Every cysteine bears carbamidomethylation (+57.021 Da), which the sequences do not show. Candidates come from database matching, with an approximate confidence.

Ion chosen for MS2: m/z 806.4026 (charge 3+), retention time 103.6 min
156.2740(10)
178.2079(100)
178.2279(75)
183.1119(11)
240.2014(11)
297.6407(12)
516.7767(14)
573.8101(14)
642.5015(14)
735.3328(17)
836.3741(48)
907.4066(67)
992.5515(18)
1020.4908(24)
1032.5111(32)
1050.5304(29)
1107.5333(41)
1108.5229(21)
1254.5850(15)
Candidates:
  [Gln->pyro-Glu]-QVEGK[GG]NPVTIFSLATNEMWR (high, 90%)
PTMs: cyclisation to pyroglutamate on the N-terminus and a diglycine remnant of ubiquitin on K5; Chemical formula: C107H165N29O33S; Theoretical neutral mass: 2416.1845 Da; Explained intensity: 50%
Peak assignments: {"y5": 735.33, "y6": 836.37, "y7": 907.41, "y8": 1020.49, "y9": 1107.53, "y10": 1254.59, "b9": 1050.53, "b9-H2O": 1032.51, "a2": 183.11}

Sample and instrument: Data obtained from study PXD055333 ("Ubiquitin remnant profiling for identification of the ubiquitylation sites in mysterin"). The sample originates from Homo sapiens. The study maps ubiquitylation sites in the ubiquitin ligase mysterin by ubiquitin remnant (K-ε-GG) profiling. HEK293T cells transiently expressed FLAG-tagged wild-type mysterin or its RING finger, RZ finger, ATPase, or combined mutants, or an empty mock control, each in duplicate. Cleaved with trypsin. Data were collected with HCD fragmentation on Orbitrap Fusion Lumos.